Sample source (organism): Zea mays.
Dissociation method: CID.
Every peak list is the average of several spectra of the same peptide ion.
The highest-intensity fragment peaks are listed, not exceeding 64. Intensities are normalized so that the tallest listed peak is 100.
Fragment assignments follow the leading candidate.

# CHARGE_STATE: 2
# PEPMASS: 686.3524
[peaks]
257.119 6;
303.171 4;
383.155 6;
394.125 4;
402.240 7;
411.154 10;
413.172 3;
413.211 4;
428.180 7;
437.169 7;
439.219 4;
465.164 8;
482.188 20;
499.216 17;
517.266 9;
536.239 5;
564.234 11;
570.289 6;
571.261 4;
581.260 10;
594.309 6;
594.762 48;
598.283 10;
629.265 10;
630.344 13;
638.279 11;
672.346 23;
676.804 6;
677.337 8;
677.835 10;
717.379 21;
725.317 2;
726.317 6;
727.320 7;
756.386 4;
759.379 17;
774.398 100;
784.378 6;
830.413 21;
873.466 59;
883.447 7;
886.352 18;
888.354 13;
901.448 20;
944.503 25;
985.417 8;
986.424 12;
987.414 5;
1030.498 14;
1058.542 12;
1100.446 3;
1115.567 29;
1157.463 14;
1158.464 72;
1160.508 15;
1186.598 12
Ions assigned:
  774.398 y7
  873.466 y8
  1115.567 y11
  944.503 y9
  717.379 y6
  482.188 b6-NH3
  499.216 b6
  630.344 y5
  1058.542 y10
  1186.598 y12
  638.279 b8-NH3
  598.283 b7
  677.835 precursor-NH3(2+)
  581.260 b7-NH3
  411.154 b5-NH3
  517.266 y4
  677.337 precursor-H2O(2+)
  402.240 y3
  428.180 b5
  570.289 a7
  257.119 b3
  303.171 y2
  756.386 y7-H2O
  725.317 b9-NH3
First choice: NAAGNAVGSLDVQR
ID confidence: confident, 99%
PTMs: none
Chemical formula: C55H94N20O21
Calculated monoisotopic mass: 1370.6902 Da